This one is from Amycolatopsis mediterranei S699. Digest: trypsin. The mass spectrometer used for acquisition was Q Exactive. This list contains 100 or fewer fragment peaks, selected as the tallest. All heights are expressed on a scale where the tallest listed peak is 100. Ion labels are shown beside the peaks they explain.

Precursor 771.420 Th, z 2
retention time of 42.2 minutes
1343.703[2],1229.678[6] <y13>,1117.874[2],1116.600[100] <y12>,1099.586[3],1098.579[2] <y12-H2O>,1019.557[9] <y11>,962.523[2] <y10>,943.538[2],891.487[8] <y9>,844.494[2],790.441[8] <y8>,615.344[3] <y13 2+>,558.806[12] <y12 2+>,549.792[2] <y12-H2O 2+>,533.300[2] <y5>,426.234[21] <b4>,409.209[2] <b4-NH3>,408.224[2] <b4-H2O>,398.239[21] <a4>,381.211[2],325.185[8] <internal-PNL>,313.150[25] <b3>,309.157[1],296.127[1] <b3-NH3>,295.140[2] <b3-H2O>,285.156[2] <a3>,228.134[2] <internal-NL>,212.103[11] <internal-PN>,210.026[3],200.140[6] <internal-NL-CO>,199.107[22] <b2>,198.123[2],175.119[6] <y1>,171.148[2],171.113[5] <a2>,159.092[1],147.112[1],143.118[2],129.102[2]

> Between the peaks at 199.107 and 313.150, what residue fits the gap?
Subtraction gives 114.043, which matches the residue mass of asparagine (N) (114.043).

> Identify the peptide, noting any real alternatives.
TPNLPGATGSLSGLTR
How sure: 0.99